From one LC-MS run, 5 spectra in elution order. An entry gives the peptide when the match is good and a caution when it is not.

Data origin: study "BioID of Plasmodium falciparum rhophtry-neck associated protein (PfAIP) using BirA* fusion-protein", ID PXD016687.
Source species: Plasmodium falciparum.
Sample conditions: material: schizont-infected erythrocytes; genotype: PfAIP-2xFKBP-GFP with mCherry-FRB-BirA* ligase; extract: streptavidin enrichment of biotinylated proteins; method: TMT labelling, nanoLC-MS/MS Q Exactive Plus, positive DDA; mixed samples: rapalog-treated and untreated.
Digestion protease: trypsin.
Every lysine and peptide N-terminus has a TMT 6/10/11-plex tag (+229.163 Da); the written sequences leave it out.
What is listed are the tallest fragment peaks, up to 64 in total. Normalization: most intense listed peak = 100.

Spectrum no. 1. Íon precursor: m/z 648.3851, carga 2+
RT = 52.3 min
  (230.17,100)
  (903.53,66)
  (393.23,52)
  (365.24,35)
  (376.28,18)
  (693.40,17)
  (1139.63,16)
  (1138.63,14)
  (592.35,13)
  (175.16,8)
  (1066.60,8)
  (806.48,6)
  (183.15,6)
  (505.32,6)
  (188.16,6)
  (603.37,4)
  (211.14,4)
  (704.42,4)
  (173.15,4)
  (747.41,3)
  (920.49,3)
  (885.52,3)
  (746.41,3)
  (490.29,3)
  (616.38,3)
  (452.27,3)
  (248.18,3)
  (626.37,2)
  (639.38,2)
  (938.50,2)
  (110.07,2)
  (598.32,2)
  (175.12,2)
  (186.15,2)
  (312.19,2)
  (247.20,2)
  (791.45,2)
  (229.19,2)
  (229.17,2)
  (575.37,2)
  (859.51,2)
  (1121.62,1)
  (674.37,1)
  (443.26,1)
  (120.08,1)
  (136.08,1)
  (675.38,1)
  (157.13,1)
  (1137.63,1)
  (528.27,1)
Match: YPLTSEK
Confidence: very likely, 95%
Chemical formula: C54[13C]8H100N10[15N]2O17 | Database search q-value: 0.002 | Source protein: 60S ribosomal protein L23 (PF3D7_1323400, Q8IE82) | Position in protein: 113-119
Identified fragments:
m/z 136.08: Y immonium
m/z 183.15: PL-CO internal
m/z 211.14: PL internal
m/z 230.17: whole tag
m/z 312.19: PLT internal
m/z 365.24: a1
m/z 376.28: y1
m/z 393.23: b1
m/z 443.26: y6-H2O++
m/z 452.27: y6++
m/z 490.29: b2
m/z 505.32: y2
m/z 528.27: PLTSE internal
m/z 575.37: a3
m/z 592.35: y3
m/z 603.37: b3
m/z 639.38: parent-H2O++
m/z 675.38: y4-H2O
m/z 693.40: y4
m/z 704.42: b4
m/z 791.45: b5
m/z 806.48: y5
m/z 885.52: y6-H2O
m/z 903.53: y6
m/z 920.49: b6

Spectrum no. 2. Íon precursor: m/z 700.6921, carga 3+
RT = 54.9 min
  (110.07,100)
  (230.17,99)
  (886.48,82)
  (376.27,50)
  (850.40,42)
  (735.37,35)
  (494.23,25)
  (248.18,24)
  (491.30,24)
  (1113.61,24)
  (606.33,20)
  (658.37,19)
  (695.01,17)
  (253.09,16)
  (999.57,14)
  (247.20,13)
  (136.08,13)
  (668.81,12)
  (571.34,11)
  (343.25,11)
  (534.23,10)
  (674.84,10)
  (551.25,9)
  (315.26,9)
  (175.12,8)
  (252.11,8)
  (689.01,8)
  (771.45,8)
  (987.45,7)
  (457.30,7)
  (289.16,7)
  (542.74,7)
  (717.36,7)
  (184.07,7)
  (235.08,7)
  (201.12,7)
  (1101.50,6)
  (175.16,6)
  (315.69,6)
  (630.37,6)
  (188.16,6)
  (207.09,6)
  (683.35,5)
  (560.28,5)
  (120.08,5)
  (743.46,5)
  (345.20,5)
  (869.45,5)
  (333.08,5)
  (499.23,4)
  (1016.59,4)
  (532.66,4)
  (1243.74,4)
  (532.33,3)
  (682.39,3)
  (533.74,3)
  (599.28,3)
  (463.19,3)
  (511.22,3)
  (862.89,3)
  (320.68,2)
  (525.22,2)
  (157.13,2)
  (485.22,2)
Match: LNNSLDINHDEDDK
Confidence: near certain, 99%
Chemical formula: C82[13C]8H144N22[15N]2O33 | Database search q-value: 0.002 | Source protein: Uncharacterized protein (PF3D7_1458300, Q8IKP8) | Position in protein: 1452-1465
Identified fragments:
m/z 110.07: H immonium
m/z 201.12: SL internal
m/z 230.17: whole tag
m/z 252.11: NH internal
m/z 253.09: HD internal
m/z 315.26: a1
m/z 343.25: b1
m/z 376.27: y1
m/z 457.30: b2
m/z 485.22: y6-H2O++
m/z 491.30: y2
m/z 494.23: y6++
m/z 542.74: y7-NH3++
m/z 551.25: y7++
m/z 571.34: b3
m/z 599.28: y8-NH3++
m/z 606.33: y3
m/z 630.37: a4
m/z 658.37: b4
m/z 674.84: b10-NH3++
m/z 683.35: b10++
m/z 695.01: parent-NH3+++
m/z 717.36: y4-H2O
m/z 735.37: y4
m/z 743.46: a5
m/z 771.45: b5
m/z 850.40: y5
m/z 862.89: b13++
m/z 869.45: b6-NH3
m/z 886.48: b6
m/z 987.45: y6
m/z 999.57: b7
m/z 1101.50: y7
m/z 1113.61: b8

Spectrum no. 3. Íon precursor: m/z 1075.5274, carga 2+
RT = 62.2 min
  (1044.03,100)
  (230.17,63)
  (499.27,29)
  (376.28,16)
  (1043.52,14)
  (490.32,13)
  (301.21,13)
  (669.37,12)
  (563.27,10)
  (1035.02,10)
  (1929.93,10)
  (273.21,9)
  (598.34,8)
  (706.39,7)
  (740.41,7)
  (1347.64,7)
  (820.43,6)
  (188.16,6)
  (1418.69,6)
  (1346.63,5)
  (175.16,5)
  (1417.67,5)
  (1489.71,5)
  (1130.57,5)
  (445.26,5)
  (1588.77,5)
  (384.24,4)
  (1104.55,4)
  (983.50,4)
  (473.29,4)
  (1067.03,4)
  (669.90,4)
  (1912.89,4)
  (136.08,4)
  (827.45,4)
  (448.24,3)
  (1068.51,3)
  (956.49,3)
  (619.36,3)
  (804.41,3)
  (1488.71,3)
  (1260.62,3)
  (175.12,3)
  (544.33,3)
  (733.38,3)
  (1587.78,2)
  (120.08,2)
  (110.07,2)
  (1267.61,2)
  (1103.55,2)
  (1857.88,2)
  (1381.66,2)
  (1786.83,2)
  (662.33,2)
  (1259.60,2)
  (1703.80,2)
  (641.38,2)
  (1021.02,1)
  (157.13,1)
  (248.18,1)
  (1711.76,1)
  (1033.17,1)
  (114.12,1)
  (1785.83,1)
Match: not identified

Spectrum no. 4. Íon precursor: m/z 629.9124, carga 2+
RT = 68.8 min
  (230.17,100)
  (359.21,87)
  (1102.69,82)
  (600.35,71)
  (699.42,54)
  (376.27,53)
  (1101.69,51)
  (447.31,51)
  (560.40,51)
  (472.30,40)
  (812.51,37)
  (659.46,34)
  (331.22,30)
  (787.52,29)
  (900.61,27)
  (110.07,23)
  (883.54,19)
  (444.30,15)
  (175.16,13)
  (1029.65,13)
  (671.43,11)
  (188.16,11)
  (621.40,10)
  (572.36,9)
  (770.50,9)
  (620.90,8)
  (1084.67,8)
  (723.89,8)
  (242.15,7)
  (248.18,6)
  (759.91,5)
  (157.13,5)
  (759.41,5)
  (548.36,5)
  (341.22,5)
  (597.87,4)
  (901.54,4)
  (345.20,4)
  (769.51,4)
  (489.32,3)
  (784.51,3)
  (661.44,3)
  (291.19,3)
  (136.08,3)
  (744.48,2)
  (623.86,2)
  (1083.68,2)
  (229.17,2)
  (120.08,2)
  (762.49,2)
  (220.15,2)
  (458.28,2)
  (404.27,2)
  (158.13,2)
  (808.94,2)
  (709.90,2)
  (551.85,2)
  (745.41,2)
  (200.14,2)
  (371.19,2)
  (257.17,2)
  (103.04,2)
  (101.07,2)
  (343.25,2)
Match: EIQVLAK
Confidence: very likely, 90%
Chemical formula: C52[13C]8H105N11[15N]2O15 | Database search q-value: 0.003
Identified fragments:
m/z 101.07: Q immonium
m/z 230.17: whole tag
m/z 242.15: IQ internal
m/z 331.22: a1
m/z 341.22: IQV internal
m/z 359.21: b1
m/z 376.27: y1
m/z 444.30: a2
m/z 447.31: y2
m/z 472.30: b2
m/z 560.40: y3
m/z 572.36: a3
m/z 600.35: b3
m/z 620.90: parent-H2O++
m/z 621.40: parent-NH3++
m/z 659.46: y4
m/z 671.43: a4
m/z 699.42: b4
m/z 770.50: y5-NH3
m/z 784.51: a5
m/z 787.52: y5
m/z 812.51: b5
m/z 883.54: b6
m/z 900.61: y6

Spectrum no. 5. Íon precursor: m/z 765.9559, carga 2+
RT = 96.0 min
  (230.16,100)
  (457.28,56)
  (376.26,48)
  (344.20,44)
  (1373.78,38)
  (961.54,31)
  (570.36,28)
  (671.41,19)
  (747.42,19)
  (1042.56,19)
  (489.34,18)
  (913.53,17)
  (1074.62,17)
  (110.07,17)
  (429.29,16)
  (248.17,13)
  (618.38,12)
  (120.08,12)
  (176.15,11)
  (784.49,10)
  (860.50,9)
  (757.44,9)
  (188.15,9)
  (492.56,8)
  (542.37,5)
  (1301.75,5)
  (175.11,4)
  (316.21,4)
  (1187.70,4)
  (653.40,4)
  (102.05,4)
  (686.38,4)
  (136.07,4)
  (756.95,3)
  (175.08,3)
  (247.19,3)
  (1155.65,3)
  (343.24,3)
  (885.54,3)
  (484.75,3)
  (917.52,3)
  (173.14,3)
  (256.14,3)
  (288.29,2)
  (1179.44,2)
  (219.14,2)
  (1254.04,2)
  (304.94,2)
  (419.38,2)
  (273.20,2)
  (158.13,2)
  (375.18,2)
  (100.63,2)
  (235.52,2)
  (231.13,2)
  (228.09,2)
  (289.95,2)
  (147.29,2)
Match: no peptide assigned